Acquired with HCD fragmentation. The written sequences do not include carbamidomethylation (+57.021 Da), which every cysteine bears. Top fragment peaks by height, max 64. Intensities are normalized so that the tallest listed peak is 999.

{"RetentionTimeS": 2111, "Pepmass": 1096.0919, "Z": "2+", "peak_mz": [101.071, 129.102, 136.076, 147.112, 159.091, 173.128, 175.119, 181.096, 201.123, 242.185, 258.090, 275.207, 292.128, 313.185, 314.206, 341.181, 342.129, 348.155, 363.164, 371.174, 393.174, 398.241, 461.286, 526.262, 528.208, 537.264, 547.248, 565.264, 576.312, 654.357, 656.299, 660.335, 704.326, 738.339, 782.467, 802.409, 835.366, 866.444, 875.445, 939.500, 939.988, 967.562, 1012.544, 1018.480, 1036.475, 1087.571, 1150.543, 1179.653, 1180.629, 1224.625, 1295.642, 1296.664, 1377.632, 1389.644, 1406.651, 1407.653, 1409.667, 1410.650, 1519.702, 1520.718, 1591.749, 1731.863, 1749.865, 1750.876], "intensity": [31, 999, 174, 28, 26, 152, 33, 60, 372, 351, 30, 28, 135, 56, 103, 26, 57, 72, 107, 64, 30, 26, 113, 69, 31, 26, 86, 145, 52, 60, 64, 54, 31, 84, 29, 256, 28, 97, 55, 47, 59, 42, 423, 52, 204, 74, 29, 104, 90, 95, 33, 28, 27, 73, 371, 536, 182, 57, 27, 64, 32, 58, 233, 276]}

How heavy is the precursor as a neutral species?
2190.169 Da. Working: subtract the proton mass 1.00728 from the m/z, then multiply by 2.

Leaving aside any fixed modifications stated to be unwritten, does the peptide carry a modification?
No.

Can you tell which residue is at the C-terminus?
K, that is, lysine.

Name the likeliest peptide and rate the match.
SLLKPTAANAPDPLPEDWKK [almost certain, 99%]

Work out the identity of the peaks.
- 129.102: y1-H2O
- 147.112: y1
- 159.091: immonium W
- 173.128: a2
- 201.123: b2
- 275.207: y2
- 314.206: b3
- 341.181: internal PTAA
- 342.129: internal PED
- 398.241: internal KPTA
- 461.286: y3
- 526.262: internal PTAANA
- 528.208: internal PEDW
- 576.312: y4
- 656.299: internal PEDWK
- 738.339: internal PLPEDW
- 782.467: b8
- 802.409: y6
- 866.444: y16-H2O++
- 875.445: y16++
- 939.500: y17++
- 967.562: b10
- 1012.544: y8
- 1087.571: prec-NH3++
- 1224.625: y10
- 1295.642: y11
- 1731.863: y16-H2O
- 1749.865: y16
- 1750.876: y16 isotope

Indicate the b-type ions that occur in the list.
b2, b3, b8 and b10.

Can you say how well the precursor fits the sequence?
The m/z calculates to 1096.0915, so the error is +0.4 ppm.

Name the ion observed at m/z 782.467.
m/z 782.467: b8, the first 8 residues (SLLKPTAA), charge 1+.